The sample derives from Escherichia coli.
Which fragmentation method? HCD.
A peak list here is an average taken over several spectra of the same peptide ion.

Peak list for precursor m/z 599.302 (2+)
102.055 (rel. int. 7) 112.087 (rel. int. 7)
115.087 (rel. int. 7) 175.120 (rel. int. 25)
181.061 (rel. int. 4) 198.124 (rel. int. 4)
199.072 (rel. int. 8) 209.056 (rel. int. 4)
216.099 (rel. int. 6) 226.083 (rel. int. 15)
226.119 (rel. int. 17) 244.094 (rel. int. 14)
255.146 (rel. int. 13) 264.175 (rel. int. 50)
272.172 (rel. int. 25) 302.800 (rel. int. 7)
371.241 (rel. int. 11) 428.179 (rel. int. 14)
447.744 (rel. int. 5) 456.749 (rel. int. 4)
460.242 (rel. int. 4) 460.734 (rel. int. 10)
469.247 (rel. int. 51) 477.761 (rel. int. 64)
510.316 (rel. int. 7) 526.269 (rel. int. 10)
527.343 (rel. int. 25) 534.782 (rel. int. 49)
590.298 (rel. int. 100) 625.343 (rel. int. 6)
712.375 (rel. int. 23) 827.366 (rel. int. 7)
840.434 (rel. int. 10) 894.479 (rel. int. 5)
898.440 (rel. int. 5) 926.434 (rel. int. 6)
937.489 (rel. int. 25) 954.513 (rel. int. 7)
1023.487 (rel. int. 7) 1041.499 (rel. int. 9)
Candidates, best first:
#1 ENPQSDRVPR: 0.99
Formula: C48H80N18O18; Calculated mass: 1196.5898 Da; Matched intensity: 83%; Backbone bonds with an ion: 6 of 9
Annotated peaks:
ion	m/z
y1	175.12
y2	272.17
y3	371.24
y4	527.34
y8	954.51
y8++	477.76
y9++	534.78
b2	244.09
b7	827.37
b8	926.43
b9	1023.49
y2-NH3	255.15
y4-NH3	510.32
y5-NH3	625.34
y6-NH3	712.38
y7-NH3	840.43
y8-NH3	937.49
y8-NH3++	469.25
y9-NH3++	526.27
b2-H2O	226.08
a1	102.06
a2	216.10
a8	898.44
precursor-H2O++	590.30
int PQ-CO	198.12
int PQ	226.12
int PQSD	428.18
Imm-R-NH3	112.09